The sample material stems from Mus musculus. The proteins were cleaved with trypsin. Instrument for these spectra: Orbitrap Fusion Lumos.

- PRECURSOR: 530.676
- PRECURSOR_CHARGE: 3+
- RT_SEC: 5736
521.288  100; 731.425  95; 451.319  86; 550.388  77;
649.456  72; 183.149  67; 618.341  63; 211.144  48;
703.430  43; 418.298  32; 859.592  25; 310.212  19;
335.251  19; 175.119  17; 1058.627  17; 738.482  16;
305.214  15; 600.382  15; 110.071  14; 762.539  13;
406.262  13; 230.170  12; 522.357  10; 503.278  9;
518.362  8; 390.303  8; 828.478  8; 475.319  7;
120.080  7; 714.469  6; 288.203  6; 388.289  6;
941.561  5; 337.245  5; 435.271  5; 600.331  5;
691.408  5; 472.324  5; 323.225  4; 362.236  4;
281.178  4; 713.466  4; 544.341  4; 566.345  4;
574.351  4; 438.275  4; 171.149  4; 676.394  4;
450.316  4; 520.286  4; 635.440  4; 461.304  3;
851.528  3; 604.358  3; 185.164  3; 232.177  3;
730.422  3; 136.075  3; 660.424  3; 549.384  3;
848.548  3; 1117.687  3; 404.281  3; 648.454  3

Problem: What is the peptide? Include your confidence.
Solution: (tmtpro)-TDPIPIVVK(tmtpro) - confident, 99%

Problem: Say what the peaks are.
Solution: 183.15 = internal PI-CO; 211.14 = internal PI; 305.21 = intact tag; 310.21 = internal PIV; 406.26 = b(1); 451.32 = y(1); 503.28 = b(2)-H2O; 521.29 = b(2); 550.39 = y(2); 600.33 = b(3)-H2O; 618.34 = b(3); 649.46 = y(3); 703.43 = a(4); 731.43 = b(4); 762.54 = y(4); 828.48 = b(5); 859.59 = y(5); 941.56 = b(6)

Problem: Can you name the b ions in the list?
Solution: b1, b2, b3, b4, b5 and b6.

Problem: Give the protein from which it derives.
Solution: G patch domain-containing protein 8 (Gpatch8, A2A6A1), residues 67 to 75.

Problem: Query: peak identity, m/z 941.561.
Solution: That peak, m/z 941.561, is b(6): the first 6 residues (TDPIPI), charge 1+.